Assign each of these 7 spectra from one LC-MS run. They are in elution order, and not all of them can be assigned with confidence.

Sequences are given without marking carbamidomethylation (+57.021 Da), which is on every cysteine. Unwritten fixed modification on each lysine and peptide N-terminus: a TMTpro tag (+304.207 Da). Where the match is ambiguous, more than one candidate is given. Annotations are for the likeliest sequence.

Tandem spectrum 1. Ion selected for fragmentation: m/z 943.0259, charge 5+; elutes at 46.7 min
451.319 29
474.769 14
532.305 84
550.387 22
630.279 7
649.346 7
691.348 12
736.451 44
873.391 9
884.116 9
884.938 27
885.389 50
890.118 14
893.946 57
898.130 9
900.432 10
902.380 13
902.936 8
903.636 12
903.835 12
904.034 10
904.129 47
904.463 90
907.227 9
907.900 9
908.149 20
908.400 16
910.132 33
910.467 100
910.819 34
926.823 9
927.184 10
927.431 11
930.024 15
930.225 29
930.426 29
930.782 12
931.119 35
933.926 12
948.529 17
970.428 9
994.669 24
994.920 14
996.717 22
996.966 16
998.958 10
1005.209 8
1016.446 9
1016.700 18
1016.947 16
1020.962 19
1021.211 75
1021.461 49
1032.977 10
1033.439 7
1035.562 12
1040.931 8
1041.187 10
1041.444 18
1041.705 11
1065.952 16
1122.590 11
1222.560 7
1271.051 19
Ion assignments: {"451.319": "y1 +K", "550.387": "y2 +V", "736.451": "y4 +GE", "948.529": "y6 +PD", "474.769": "y6^2+", "1035.562": "y7 +S", "1122.590": "y8 +S", "691.348": "y16^3+", "630.279": "b3 +SGT(+79.97)", "998.958": "b16^2+", "532.305": "b3-H3PO4", "1271.051": "b21-H3PO4^2+", "930.024": "parent-CH4SO^5+", "930.225": "parent-CH4SO^5+ iso1", "930.426": "parent-CH4SO^5+ iso2"}
Plausible peptides: {"SGT(+79.97)PPRPGSVTNM(+15.99)QADECTAT(+79.97)PQRQSHSESSPDGEVK selected as M+1": "30%", "SGT(+79.97)PPRPGSVTNM(+15.99)QADECTATPQRQSHS(+79.97)ESSPDGEVK selected as M+1": "15%", "SGT(+79.97)PPRPGSVTNM(+15.99)QADECTATPQRQS(+79.97)HSESSPDGEVK selected as M+1": "10%", "S(+79.97)GTPPRPGSVTNM(+15.99)QADECTAT(+79.97)PQRQSHSESSPDGEVK selected as M+1": "5%", "anything else": "40%"}
The peaks do not settle the modification site.

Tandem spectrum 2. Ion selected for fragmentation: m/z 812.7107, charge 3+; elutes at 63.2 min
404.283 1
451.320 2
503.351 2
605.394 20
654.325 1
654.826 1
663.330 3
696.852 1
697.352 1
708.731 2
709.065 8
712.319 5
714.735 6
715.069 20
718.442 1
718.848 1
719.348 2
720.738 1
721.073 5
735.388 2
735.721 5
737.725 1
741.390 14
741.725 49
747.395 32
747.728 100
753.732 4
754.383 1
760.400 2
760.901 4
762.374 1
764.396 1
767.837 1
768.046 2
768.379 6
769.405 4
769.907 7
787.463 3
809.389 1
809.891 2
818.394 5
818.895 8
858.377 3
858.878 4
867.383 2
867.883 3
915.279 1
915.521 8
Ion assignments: {"451.320": "y1 +K", "605.394": "y3 +PG", "712.319": "y10^2+", "404.283": "b1 +V", "503.351": "b2 +V", "718.442": "b4 +SQ", "754.383": "y4-H2O", "663.330": "y10-H3PO4^2+", "767.837": "y11-NH3^2+", "787.463": "b5-H3PO4", "915.521": "b6-H3PO4", "696.852": "b10-H3PO4^2+", "867.383": "b13-H3PO4^2+", "697.352": "b10-H3PO4^2+ iso1", "867.883": "b13-H3PO4^2+ iso1"}
Plausible peptides: {"VVSQS(+79.97)QPGS(+79.97)RSSS(+79.97)PGK": "50%", "VVSQS(+79.97)QPGSRSS(+79.97)S(+79.97)PGK": "15%", "VVSQS(+79.97)QPGSRS(+79.97)SS(+79.97)PGK": "10%", "anything else": "25%"}
The peaks do not settle the modification site.

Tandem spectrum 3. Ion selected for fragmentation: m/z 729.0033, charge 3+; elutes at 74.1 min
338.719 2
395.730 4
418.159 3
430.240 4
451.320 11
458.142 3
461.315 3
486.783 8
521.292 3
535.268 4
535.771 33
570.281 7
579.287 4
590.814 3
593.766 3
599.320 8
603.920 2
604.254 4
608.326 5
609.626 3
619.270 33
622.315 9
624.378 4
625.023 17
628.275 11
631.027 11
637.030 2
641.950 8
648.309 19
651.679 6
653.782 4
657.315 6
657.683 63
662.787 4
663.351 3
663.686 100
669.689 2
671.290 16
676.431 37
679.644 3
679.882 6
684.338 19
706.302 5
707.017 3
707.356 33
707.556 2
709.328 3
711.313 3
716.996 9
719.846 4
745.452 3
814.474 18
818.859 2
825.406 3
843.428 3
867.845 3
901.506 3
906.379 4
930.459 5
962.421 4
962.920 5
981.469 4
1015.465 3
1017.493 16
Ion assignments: {"451.320": "y1 +K", "676.431": "y3 +PQ", "338.719": "y3^2+", "843.428": "y4 +S(+79.97)", "930.459": "y5 +S", "1017.493": "y6 +S", "461.315": "b1 +R", "624.378": "b2 +Y", "628.275": "b7^2+", "867.845": "b11^2+", "745.452": "y4-H3PO4", "395.730": "b4-H3PO4^2+", "535.771": "b6-H3PO4^2+", "579.287": "b7-H3PO4^2+", "619.270": "b7-H2O^2+", "662.787": "b8-H2O^2+", "706.302": "b9-H3PO4^2+", "818.859": "b11-H3PO4^2+"}
Plausible peptides: {"RYPS(+79.97)S(+79.97)ISSS(+79.97)PQK": "90%"}
Bonds covered: 7 of 11
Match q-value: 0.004

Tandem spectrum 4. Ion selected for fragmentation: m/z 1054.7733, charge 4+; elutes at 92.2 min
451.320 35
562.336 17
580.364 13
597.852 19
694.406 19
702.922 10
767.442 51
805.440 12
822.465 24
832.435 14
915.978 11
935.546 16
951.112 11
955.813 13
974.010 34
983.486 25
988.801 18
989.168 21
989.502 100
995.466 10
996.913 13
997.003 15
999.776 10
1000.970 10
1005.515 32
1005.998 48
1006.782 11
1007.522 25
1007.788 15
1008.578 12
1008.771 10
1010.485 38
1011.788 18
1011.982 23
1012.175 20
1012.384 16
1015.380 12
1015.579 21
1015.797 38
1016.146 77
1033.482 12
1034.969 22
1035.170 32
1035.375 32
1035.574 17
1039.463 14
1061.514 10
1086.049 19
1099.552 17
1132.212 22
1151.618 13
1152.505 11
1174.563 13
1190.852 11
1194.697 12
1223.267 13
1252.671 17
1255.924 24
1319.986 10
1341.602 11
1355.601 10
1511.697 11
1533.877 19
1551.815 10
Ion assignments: {"451.320": "y1 +K", "580.364": "y2 +E", "694.406": "y3 +N", "822.465": "y4 +Q", "935.546": "y5 +I", "1151.618": "y7 +SE", "1252.671": "y8 +T", "1551.815": "y11 +GEI", "915.978": "y14^2+ +HAA", "1086.049": "y18^2+", "1341.602": "y22^2+", "562.336": "b4^2+", "1194.697": "b5 +A", "597.852": "b5^2+", "702.922": "b7^2+ +PL", "1533.877": "b8 +E", "767.442": "b8^2+", "1174.563": "b27^3+", "805.440": "y4-NH3", "974.010": "b12-H3PO4^2+"}
Plausible peptides: {"QKEEAPLEPSCS(+79.97)PGADHAAGEITSEIQNEK selected as M+1": "75%", "QKEEAPLEPS(+79.97)CSPGADHAAGEITSEIQNEK selected as M+1": "15%"}
The peaks do not settle the modification site.

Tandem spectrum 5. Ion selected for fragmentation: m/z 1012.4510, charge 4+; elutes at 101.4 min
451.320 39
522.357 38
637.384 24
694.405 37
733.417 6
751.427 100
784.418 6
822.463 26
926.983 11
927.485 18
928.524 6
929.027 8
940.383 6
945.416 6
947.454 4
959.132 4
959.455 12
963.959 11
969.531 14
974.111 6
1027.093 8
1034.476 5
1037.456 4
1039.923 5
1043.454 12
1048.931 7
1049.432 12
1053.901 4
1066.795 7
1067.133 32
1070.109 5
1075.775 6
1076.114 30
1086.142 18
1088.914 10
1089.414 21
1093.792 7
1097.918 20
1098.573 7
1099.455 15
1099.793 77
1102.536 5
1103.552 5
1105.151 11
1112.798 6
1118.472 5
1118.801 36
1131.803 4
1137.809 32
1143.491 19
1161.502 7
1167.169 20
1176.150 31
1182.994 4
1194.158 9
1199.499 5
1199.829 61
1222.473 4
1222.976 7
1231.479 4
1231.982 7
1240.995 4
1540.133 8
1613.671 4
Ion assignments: {"451.320": "y1 +K", "522.357": "y2 +A", "637.384": "y3 +D", "694.405": "y4 +G", "751.427": "y5 +G", "822.463": "y6 +A", "969.531": "y7 +F", "1098.573": "y8 +E", "784.418": "y13^2+", "926.983": "y16^2+ +PST", "1097.918": "b14^2+", "1075.775": "b24^3+", "1099.455": "b25^3+ +A", "1118.472": "b26^3+ +G", "1199.499": "b29^3+ +GDA", "733.417": "y5-H2O", "1048.931": "b14-H3PO4^2+", "1088.914": "b14-H2O^2+", "1089.414": "b14-NH3^2+", "1231.479": "b17-H2O^2+", "1231.982": "b17-NH3^2+", "927.485": "y16^2+ iso1", "1049.432": "b14-H3PO4^2+ iso1"}
Plausible peptides: {"HRS(+79.97)NS(+79.97)FS(+79.97)DEREFSAPSTPTGTLEFAGGDAK": "25%", "HRSNS(+79.97)FS(+79.97)DEREFS(+79.97)APSTPTGTLEFAGGDAK": "20%", "HRS(+79.97)NSFS(+79.97)DEREFS(+79.97)APSTPTGTLEFAGGDAK": "20%", "HRS(+79.97)NS(+79.97)FSDEREFS(+79.97)APSTPTGTLEFAGGDAK": "15%", "anything else": "20%"}
The peaks do not settle the modification site.

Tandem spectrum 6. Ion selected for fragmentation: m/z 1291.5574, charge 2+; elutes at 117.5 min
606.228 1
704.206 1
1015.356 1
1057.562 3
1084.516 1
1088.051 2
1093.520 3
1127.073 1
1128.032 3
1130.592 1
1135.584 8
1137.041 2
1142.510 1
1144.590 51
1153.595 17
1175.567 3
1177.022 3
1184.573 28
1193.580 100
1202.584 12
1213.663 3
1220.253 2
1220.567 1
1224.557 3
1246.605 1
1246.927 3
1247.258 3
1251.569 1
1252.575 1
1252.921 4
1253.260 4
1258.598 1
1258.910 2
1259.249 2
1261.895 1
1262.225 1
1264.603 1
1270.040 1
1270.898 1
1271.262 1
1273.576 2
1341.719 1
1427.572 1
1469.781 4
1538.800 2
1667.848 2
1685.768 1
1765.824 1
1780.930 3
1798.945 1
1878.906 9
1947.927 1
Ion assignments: {"704.206": "y5", "1057.562": "b6", "1213.663": "b7 +R", "1341.719": "b8 +Q", "1469.781": "b9 +Q", "1765.824": "b11 +S(+79.97)E", "1878.906": "b12 +I", "1142.510": "b15^2+ +S(+79.97)TH", "606.228": "y5-H3PO4", "1015.356": "y8-H3PO4", "1427.572": "y11-H3PO4", "1538.800": "b10-H3PO4", "1667.848": "b11-H3PO4", "1780.930": "b12-H3PO4", "1947.927": "b13-H3PO4", "1093.520": "b15-H3PO4^2+", "1177.022": "b16-H3PO4^2+"}
Plausible peptides: {"SFQNYIRQQS(+79.97)EIS(+79.97)THS(+79.97)I": "85%", "anything else": "15%"}
Bonds covered: 7 of 16

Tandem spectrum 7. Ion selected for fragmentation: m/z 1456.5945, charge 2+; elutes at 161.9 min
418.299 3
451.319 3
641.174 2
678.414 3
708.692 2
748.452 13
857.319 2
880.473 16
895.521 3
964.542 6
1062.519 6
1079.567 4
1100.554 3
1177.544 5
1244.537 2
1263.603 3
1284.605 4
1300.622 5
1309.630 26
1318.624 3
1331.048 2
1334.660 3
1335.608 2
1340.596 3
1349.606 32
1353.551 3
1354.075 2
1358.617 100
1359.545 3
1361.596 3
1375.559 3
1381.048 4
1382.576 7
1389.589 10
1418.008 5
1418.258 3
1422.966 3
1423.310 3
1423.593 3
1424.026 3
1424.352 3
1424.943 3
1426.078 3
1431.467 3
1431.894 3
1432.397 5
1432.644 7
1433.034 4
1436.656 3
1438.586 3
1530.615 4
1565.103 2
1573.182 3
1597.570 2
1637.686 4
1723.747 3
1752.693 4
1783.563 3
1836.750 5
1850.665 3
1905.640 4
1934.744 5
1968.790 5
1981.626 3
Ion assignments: {"451.319": "y1 +K", "748.452": "y4 +PEA", "895.521": "y5 +F", "1062.519": "y6 +S(+79.97)", "1177.544": "y7 +D", "1530.615": "y10 +AS(+79.97)D", "418.299": "b1 +L", "678.414": "b3 +PY", "880.473": "b5 +SD", "1100.554": "b7 +GY", "1382.576": "b9 +S(+79.97)D", "1850.665": "b13", "964.542": "y6-H3PO4", "1079.567": "y7-H3PO4", "1361.596": "y9-H3PO4", "1934.744": "y14-H3PO4", "1284.605": "b9-H3PO4", "1752.693": "b13-H3PO4"}
Plausible peptides: {"LPYSDGYS(+79.97)DAS(+79.97)DDS(+79.97)FPEAK": "98%"}
Bonds covered: 10 of 18
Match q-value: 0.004

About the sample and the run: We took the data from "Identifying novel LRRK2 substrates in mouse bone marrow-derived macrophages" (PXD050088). Sample: Mus musculus. Cells lysed in urea buffer, reduced, alkylated, digested with LysC and trypsin, TMTpro 16-plex labelled and pooled. Phosphopeptides enriched by sequential metal oxide affinity chromatography (SMOAC), basic reversed-phase fractionated, analysed on an Orbitrap Eclipse with HCD MS2 or SPS MS3. The sample: material: bone marrow-derived macrophages. Enzymatic digestion was performed using trypsin. Spectra were acquired by CID fragmentation; the instrument was Orbitrap Eclipse.